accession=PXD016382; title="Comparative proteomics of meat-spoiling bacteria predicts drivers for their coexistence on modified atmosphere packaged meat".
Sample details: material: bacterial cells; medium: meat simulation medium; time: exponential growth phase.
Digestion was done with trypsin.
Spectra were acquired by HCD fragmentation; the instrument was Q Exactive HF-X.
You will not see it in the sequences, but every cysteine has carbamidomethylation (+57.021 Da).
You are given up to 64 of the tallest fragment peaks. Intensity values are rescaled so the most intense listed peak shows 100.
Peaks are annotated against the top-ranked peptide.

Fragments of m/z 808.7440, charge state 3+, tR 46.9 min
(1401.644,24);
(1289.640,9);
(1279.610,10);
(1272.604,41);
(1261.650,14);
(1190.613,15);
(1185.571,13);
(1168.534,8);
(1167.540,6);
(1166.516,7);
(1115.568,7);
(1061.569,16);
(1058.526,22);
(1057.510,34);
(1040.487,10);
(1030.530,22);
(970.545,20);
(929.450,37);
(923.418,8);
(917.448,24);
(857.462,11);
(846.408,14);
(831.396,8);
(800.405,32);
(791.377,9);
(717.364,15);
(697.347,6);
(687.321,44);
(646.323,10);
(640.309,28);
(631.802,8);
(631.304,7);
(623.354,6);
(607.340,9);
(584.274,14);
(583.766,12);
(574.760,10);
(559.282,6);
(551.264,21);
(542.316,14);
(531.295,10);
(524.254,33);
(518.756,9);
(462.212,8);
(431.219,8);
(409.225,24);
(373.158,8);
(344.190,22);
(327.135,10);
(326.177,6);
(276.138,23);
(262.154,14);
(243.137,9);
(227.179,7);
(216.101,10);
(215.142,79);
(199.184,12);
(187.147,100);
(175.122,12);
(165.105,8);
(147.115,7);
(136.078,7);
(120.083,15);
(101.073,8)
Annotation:
147.12	y1
1115.57	y10
1289.64	y12
551.26	b5
276.14	b5++
923.42	b8
462.21	b8++
518.76	b9++
1185.57	y11-NH3
1272.60	y12-NH3
559.28	b10-H2O++
646.32	b12-H2O++
831.40	b16-H2O++
101.07	Imm-Q
Proposed peptides:
1. HEGNIPM[Oxidation]QIVSSGPDTDLEQIK: good, 90%
Mods: oxidation on M7
Chemical formula: C102H166N28O38S
Error: +19.1 ppm
Explained intensity: 17%
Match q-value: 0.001
Another precursor seems to contribute: TLESQQELYDFSR (2+), giving y1 175.12, b2 215.14, y2 262.15, y3 409.23, b4 431.22, y4 524.25, y5 687.32, y6 800.41, y7 929.45, y8 1057.51, y11 1401.64